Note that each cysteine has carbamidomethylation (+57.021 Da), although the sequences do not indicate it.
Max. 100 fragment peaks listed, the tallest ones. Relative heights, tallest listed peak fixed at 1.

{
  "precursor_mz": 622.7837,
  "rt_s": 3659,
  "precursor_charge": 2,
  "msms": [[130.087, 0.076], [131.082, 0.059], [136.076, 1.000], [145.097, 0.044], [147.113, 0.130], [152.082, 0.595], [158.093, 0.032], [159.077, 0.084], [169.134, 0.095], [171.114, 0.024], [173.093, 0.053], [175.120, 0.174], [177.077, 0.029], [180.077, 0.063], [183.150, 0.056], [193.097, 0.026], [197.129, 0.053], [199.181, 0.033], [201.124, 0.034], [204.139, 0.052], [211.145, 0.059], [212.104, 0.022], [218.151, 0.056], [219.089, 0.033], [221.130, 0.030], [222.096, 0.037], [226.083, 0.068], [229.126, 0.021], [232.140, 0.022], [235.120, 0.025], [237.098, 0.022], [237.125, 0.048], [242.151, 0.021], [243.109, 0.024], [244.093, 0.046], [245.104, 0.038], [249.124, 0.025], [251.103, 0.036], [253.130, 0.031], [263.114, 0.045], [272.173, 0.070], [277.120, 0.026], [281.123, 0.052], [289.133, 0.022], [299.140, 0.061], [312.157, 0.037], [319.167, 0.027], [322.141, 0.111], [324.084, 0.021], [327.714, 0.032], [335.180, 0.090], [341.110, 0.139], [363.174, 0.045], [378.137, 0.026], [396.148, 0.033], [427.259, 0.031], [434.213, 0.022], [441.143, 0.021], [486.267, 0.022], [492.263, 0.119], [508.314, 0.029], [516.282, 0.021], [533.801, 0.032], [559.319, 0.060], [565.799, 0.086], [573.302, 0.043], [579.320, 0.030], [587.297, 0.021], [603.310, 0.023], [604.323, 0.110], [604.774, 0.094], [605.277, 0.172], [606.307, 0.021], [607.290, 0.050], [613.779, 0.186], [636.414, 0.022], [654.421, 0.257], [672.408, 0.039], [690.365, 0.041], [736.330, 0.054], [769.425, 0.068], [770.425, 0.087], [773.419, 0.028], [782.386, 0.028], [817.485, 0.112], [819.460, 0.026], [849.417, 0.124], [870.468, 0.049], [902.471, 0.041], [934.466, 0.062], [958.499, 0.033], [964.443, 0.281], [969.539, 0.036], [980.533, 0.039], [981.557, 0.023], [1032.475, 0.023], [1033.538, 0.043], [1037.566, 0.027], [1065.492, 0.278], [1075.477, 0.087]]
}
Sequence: [Acetyl]-HTDLEDSVMR
Probability: 0.85
Modified residues: acetylation on the N-terminus | Formula: C50H81N15O20S | Error: +2.0 ppm | Intensity explained: 29% | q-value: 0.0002 | Protein: Tetraspanin (693101, Q2F5V7) | Protein's organism: Bombyx mori | Order taken from the database: S7-M9
Fragment matches: 152.082 a1; 158.093 y1-NH3; 175.120 y1; 180.077 b1; 253.130 a2; 263.114 b2-H2O; 281.123 b2; 289.133 y2-NH3; 396.148 b3; 492.263 y4; 607.290 y5; 613.779 precursor-H2O(2+); 736.330 y6; 849.417 y7; 964.443 y8; 1065.492 y9

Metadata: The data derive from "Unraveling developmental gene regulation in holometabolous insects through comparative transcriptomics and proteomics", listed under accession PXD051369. Source organism: Bombyx mori. Conditions of this sample: material: whole animal; time: pupa, day 3 post-pupation; stage: pupa. Protease used: trypsin. Data were collected with HCD fragmentation on Orbitrap Exploris 480.